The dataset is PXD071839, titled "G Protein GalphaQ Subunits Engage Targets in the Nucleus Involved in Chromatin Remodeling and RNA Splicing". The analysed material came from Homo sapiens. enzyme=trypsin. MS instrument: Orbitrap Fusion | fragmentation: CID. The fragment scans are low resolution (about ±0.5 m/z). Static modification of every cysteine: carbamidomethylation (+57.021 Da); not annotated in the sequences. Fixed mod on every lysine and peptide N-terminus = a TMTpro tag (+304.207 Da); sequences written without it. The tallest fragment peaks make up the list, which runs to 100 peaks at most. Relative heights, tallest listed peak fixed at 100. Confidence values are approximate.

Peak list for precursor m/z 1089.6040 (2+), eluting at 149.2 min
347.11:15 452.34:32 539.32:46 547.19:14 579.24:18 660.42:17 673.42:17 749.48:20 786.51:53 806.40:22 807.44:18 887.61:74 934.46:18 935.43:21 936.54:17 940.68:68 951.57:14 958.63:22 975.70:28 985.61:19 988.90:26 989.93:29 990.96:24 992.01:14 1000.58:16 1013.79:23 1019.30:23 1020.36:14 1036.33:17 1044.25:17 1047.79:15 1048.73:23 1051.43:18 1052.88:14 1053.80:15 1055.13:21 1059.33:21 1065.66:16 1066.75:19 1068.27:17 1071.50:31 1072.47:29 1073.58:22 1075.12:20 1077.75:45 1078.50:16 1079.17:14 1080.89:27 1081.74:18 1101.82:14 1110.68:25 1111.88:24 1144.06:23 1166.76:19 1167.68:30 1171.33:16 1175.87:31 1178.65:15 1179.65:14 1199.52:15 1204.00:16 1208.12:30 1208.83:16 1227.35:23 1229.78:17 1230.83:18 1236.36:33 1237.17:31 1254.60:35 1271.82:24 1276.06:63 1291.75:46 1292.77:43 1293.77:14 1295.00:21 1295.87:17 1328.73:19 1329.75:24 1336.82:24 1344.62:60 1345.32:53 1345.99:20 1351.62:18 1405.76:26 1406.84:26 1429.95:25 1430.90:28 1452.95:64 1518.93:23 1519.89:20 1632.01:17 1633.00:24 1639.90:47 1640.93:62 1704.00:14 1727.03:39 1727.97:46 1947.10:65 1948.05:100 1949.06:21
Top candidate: FSPLTTNLINLLAEN[Deamidated]GR
P(correct): 95%
Modified residues: deamidation on N15
Molecular formula: C91[13C]7H161N23[15N]2O30
Monoisotopic mass: 2177.2017 Da
Error: -3.8 ppm
Backbone bonds with an ion: 13 of 16
Ion assignments: 347.11 y(3), 547.19 y(5), 660.42 y(6), 887.61 y(8), 1000.58 y(9), 1328.73 y(12), 1639.90 y(15), 1727.03 y(16), 452.34 b(1), 539.32 b(2), 749.48 b(4), 951.57 b(6), 1065.66 b(7), 1178.65 b(8), 1291.75 b(9), 1405.76 b(10), 1518.93 b(11), 1632.01 b(12), 1947.10 b(15), 1080.89 parent-H2O(2+), 1292.77 b(9)+i, 1406.84 b(10)+i, 1519.89 b(11)+i, 1727.97 y(16)+i